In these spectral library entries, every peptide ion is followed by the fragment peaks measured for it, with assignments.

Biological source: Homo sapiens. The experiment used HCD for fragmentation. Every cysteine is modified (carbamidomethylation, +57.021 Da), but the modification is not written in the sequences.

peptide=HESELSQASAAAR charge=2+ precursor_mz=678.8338
#1 [110.066,2]
#2 [110.072,35] = immonium H
#3 [111.289,2]
#4 [112.051,2]
#5 [116.296,2]
#6 [124.184,2]
#7 [138.067,2]
#8 [138.319,2]
#9 [139.095,2]
#10 [175.121,3] = y1
#11 [193.981,2]
#12 [199.059,4]
#13 [213.995,3]
#14 [221.106,3]
#15 [239.116,18] = a2
#16 [249.100,24] = b2-H2O
#17 [255.020,3]
#18 [265.490,3]
#19 [267.111,66] = b2
#20 [275.010,5]
#21 [292.589,3]
#22 [313.027,3]
#23 [317.021,6]
#24 [330.200,3]
#25 [354.143,3] = b3
#26 [361.359,3]
#27 [388.960,3]
#28 [483.187,7] = b4
#29 [483.857,3]
#30 [546.311,7]
#31 [618.321,4]
#32 [661.324,4]
#33 [669.828,38] = p-H2O++
#34 [674.363,6] = y7
#35 [683.299,4] = b6
#36 [761.395,28] = y8
#37 [874.477,19] = y9
#38 [1003.522,7] = y10
#39 [1072.561,6]
#40 [1090.556,100] = y11
#41 [1219.599,45] = y12
#42 [1290.033,4]
Probability: 99%

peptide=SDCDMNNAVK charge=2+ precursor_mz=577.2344
#1 [104.054,3] = immonium M
#2 [115.051,19]
#3 [116.017,7]
#4 [129.103,25] = y1-H2O
#5 [130.087,25] = y1-NH3
#6 [131.082,13]
#7 [133.044,82] = immonium C(cam)
#8 [133.061,18]
#9 [147.113,54] = y1
#10 [157.061,68]
#11 [167.056,6]
#12 [175.072,50] = a2
#13 [175.120,6]
#14 [185.056,14] = b2-H2O
#15 [203.067,49] = b2
#16 [220.094,14]
#17 [221.439,22]
#18 [229.093,9] = int(NN)
#19 [230.060,9]
#20 [239.096,20]
#21 [246.182,26] = y2
#22 [248.071,8] = int(DC-CO)
#23 [254.077,7]
#24 [259.039,7]
#25 [270.109,6]
#26 [276.066,44] = int(DC)
#27 [285.011,11]
#28 [297.120,7]
#29 [299.063,17]
#30 [300.131,15] = int(NNA)
#31 [303.021,7]
#32 [317.220,20] = y3
#33 [355.071,54]
#34 [363.098,13] = b3
#35 [369.105,9]
#36 [373.082,9]
#37 [387.116,6]
#38 [391.093,8] = int(DCD)
#39 [399.196,7]
#40 [407.106,7] = int(CDM)
#41 [418.996,7]
#42 [431.171,12] = int(MNNA)
#43 [431.263,21] = y4
#44 [460.114,8] = b4-H2O
#45 [467.199,7] = y8-H2O++
#46 [467.695,11] = y8-NH3++
#47 [476.206,24] = y8++
#48 [478.125,12] = b4
#49 [517.259,6]
#50 [528.280,8] = y5-NH3
#51 [529.173,7]
#52 [545.306,46] = y5
#53 [546.199,22]
#54 [618.166,3]
#55 [659.320,6] = y6-NH3
#56 [676.346,70] = y6
#57 [689.201,11]
#58 [706.230,9]
#59 [774.347,7] = y7-NH3
#60 [788.271,3]
#61 [791.374,100] = y7
#62 [934.378,9] = y8-NH3
#63 [951.405,67] = y8
#64 [1066.425,6] = y9
Probability: 99%

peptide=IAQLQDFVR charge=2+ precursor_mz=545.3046
#1 [111.101,5]
#2 [111.111,10]
#3 [116.119,4]
#4 [120.081,10] = immonium F
#5 [129.102,10]
#6 [136.076,11]
#7 [138.718,5]
#8 [147.113,6]
#9 [157.133,52] = a2
#10 [175.119,43] = y1
#11 [183.076,8]
#12 [185.128,51] = b2
#13 [197.128,14]
#14 [200.102,9] = int(AQ)
#15 [213.993,7]
#16 [224.140,10]
#17 [242.151,11] = int(QL)
#18 [263.363,8]
#19 [274.187,10] = y2
#20 [294.952,10]
#21 [313.187,40] = b3
#22 [323.668,9] = y5-H2O++
#23 [353.920,8]
#24 [397.546,9]
#25 [409.951,8]
#26 [421.256,60] = y3
#27 [444.240,43] = y7-H2O++
#28 [525.373,9]
#29 [536.283,58] = y4
#30 [648.319,11]
#31 [664.339,87] = y5
#32 [777.428,100] = y6
#33 [858.482,12]
#34 [888.454,39] = y7-NH3
#35 [905.487,36] = y7
#36 [976.522,34] = y8
Probability: 99%

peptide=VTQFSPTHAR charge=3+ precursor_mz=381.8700
#1 [110.072,19] = immonium H
#2 [111.092,3]
#3 [119.082,22]
#4 [120.081,19] = immonium F
#5 [128.107,67]
#6 [129.066,4]
#7 [129.102,13]
#8 [130.086,5]
#9 [136.075,3]
#10 [138.091,11]
#11 [147.113,4]
#12 [155.118,10]
#13 [157.097,4]
#14 [162.092,3]
#15 [169.134,3]
#16 [171.113,4]
#17 [173.128,99] = a2
#18 [175.119,22] = y1
#19 [183.113,13] = b2-H2O
#20 [183.149,3]
#21 [195.076,20]
#22 [201.124,45] = b2
#23 [207.113,15] = int(FS-CO)
#24 [212.103,10]
#25 [213.086,4]
#26 [223.156,3]
#27 [230.111,40]
#28 [230.130,11]
#29 [235.108,10] = int(FS)
#30 [240.097,13]
#31 [246.156,23] = y2
#32 [248.139,15] = int(QF-CO)
#33 [258.123,14]
#34 [258.147,3]
#35 [259.107,3]
#36 [276.133,8] = int(QF)
#37 [291.162,23] = y5++
#38 [311.172,5] = b3-H2O
#39 [326.172,4]
#40 [334.679,9] = y6++
#41 [345.155,8]
#42 [346.142,3]
#43 [377.183,5] = int(TQF)
#44 [408.212,9] = y7++
#45 [419.241,4]
#46 [454.227,3]
#47 [463.238,26] = y8-H2O++
#48 [463.731,40] = y8-NH3++
#49 [472.280,15]
#50 [484.265,29] = y4
#51 [494.245,3]
#52 [508.276,3]
#53 [522.767,4] = y9++
#54 [556.303,9]
#55 [560.314,21]
#56 [561.320,39]
#57 [563.306,9] = y5-H2O
#58 [564.295,4] = y5-NH3
#59 [581.222,3]
#60 [581.316,100] = y5
#61 [651.314,3]
#62 [668.349,90] = y6
#63 [815.414,49] = y7
#64 [1189.334,4]
Probability: 99%